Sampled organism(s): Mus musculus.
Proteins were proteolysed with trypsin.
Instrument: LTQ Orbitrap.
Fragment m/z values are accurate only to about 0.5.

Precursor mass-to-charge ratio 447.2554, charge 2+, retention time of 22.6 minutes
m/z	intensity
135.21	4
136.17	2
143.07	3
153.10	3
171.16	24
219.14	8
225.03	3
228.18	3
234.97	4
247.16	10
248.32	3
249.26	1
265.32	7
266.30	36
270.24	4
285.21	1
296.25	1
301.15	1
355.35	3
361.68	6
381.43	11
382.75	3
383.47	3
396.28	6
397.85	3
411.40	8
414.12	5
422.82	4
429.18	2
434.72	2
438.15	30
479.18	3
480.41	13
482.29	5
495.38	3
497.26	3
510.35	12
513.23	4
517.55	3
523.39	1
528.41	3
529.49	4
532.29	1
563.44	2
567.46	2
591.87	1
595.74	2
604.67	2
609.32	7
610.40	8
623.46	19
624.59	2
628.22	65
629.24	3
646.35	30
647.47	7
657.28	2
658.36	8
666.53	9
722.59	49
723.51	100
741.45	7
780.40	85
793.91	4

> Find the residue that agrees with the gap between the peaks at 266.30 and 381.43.
The distance between the peaks is 115.13, which fits the residue mass of aspartate (D), 115.03.

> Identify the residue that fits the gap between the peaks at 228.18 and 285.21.
The step is 57.03; glycine (G) has residue mass 57.02 and matches it.

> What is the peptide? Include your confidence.
LGGGEVDLK(+6.02)
Confidence: 0.99
Alternatives: none found

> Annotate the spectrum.
266.30 y2+ +LK(+6.02) | 381.43 y3+ +D | 480.41 y4+ +V | 609.32 y5+ +E | 666.53 y6+ +G | 723.51 y7+ +G | 780.40 y8+ +G | 171.16 b2+ +LG | 228.18 b3+ +G | 285.21 b4+ +G | 414.12 b5+ +E | 513.23 b6+ +V | 628.22 b7+ +D | 741.45 b8+ +L | 135.21 y1-H2O+ | 396.28 b5-H2O+ | 495.38 b6-H2O+ | 610.40 b7-H2O+ | 438.15 parent-H2O++ | 629.24 b7+ M+1